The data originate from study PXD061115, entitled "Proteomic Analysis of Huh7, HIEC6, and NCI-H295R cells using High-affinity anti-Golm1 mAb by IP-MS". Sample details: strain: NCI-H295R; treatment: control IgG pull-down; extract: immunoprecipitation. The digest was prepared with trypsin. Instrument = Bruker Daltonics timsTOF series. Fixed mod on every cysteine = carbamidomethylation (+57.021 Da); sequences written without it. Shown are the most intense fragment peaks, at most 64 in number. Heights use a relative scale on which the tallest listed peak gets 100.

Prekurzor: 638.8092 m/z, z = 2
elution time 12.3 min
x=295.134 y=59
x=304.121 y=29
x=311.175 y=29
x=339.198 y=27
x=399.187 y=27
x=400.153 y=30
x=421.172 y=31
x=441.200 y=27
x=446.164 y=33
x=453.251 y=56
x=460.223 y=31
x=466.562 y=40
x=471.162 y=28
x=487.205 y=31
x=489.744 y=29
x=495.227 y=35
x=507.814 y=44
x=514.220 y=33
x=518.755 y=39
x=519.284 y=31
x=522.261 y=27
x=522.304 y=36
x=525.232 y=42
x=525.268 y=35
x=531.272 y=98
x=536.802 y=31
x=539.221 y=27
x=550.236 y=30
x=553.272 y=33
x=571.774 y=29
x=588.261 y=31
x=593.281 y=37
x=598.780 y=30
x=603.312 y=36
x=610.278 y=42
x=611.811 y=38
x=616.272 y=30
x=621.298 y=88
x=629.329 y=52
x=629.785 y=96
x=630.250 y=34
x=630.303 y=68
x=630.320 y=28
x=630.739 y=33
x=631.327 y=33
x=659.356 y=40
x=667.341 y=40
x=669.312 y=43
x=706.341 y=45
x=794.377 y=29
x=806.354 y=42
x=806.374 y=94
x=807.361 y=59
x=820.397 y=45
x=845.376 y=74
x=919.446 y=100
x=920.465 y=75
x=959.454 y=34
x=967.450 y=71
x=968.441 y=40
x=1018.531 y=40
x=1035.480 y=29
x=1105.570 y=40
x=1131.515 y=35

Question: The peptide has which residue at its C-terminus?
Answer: Lysine (K)

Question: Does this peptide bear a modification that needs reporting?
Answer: No, nothing to report.

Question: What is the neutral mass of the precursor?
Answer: Using (m/z − 1.00728) × 2, the mass is 1275.604 Da.

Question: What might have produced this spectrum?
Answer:
- GNSVIHETEYK - 99%

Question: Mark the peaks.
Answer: 919.446 = y7; 806.374 = y6; 967.450 = b9; 630.303 = precursor-NH3 2+; 453.251 = b5-H2O; 820.397 = b8-H2O; 669.312 = y5; 1105.570 = y9; 1018.531 = y8; 553.272 = y9 2+; 460.223 = y7 2+; 522.261 = y4-H2O

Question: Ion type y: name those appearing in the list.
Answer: y5, y6, y7, y8 and y9.

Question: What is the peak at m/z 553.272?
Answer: The m/z 553.272 peak is y9 2+, meaning the last 9 residues (SVIHETEYK), charge 2+.

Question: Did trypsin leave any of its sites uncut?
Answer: The peptide contains none.